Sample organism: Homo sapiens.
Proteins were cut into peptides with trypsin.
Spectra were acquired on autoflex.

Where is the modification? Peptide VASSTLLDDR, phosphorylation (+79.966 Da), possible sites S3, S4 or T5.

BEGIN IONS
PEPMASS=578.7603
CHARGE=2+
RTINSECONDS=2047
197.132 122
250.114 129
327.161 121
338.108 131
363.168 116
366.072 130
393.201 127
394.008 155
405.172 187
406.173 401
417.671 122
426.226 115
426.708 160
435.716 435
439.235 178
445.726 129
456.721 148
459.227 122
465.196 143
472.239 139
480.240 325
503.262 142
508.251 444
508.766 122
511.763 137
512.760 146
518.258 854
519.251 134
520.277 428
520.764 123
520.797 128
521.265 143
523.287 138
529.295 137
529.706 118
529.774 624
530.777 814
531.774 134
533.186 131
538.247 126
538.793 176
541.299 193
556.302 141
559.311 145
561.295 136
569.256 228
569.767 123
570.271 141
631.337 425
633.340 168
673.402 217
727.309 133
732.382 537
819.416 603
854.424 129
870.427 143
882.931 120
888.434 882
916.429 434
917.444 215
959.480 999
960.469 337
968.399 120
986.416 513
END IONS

Modified at S3: VAS[+79.9663]STLLDDR. Localization to S3 is in line with b(3) at 338.108 and y(7) at 819.416; localization to S4 is not. S3, not T5, is consistent with b(3) at 338.108, y(6) at 732.382 and y(7) at 819.416.

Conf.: near certain, 99%
Assigned peaks: b(4)-H3PO4 (327.161) | b(3) (338.108) | y(3) (405.172) | y(9)-H3PO4 2+ (480.240) | y(4) (518.258) | precursor-H3PO4 2+ (529.774) | b(6)-H3PO4 (541.299) | precursor-H2O 2+ (569.767) | precursor-H2O 2+ isotope (570.271) | y(5) (631.337) | y(6) (732.382) | y(7) (819.416) | y(8)-H3PO4 (888.434) | y(9)-H3PO4 (959.480) | y(8)-H2O (968.399) | y(8) (986.416)